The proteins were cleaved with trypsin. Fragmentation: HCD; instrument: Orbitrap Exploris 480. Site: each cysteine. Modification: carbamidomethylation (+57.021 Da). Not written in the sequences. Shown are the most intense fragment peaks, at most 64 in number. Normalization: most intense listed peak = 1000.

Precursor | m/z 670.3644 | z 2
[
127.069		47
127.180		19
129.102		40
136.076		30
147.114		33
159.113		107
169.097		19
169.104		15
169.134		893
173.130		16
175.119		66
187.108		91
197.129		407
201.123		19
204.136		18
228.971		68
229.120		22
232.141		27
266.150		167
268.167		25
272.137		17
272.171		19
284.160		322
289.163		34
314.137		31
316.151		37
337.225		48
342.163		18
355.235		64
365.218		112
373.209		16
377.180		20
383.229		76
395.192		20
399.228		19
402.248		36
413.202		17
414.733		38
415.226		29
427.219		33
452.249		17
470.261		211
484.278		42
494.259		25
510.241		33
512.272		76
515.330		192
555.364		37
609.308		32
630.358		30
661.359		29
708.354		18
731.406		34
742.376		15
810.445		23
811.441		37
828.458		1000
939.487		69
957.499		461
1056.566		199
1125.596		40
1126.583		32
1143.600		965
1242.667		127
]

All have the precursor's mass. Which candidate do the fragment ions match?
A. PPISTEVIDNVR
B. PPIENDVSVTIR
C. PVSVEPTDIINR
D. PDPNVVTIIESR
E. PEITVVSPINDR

The answer is C.

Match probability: 0.99
Fragment matches:
internal VS-CO	159.113
internal VS-H2O	169.097
a2+	169.134
y1+	175.119
internal VS	187.108
b2+	197.129
internal VE-CO	201.123
internal VE	229.120
b3-H2O+	266.150
y2-NH3+	272.137
b3+	284.160
y2+	289.163
internal PTD	314.137
internal SVE	316.151
a4+	355.235
b4-H2O+	365.218
b4+	383.229
y3+	402.248
internal SVEP	413.202
y7++	414.733
internal VEPT	427.219
a5+	484.278
b5-H2O+	494.259
b5+	512.272
y4+	515.330
y5+	630.358
p-H2O++	661.359
y6+	731.406
y7-H2O+	810.445
y7+	828.458
y8-H2O+	939.487
y8+	957.499
y9+	1056.566
y10-H2O+	1125.596
y10-NH3+	1126.583
y10+	1143.600
y11+	1242.667